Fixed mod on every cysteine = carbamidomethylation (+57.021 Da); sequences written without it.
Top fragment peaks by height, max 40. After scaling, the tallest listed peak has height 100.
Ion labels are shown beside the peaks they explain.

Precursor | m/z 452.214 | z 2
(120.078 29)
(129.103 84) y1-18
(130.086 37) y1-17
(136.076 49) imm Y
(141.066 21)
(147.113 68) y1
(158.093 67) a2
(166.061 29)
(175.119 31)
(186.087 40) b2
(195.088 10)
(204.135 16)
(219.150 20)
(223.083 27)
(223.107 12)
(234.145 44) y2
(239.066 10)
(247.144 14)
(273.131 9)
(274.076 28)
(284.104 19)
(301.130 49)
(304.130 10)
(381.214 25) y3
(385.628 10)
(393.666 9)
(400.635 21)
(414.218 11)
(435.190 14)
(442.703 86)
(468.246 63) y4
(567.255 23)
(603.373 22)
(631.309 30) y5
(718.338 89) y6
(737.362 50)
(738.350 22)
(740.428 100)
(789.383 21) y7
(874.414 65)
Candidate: NASYSFSK
Match confidence: very strong, 99%
Molecular formula: C40H58N10O14; Theoretical neutral mass: 902.4134 Da; Backbone bonds with an ion: 7 of 7; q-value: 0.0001; Taxon: Plasmodium falciparum; Order not fixed by the main ion series: none

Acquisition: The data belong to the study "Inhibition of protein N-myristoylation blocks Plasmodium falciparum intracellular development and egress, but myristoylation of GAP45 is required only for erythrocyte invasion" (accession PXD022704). The sample analysed here came from Plasmodium falciparum 3D7. Sample details: strain: 3D7; material: schizont-stage parasites (saponin-lysed infected erythrocytes); treatment: vehicle (DMSO); time: 11 hours labelling, 34 to 45 hours post-invasion; medium: RPMI 1640 with Albumax II; extract: YnMyr-labelled proteins, neutravidin enriched. Proteins were proteolysed with trypsin. The instrument used was Q Exactive.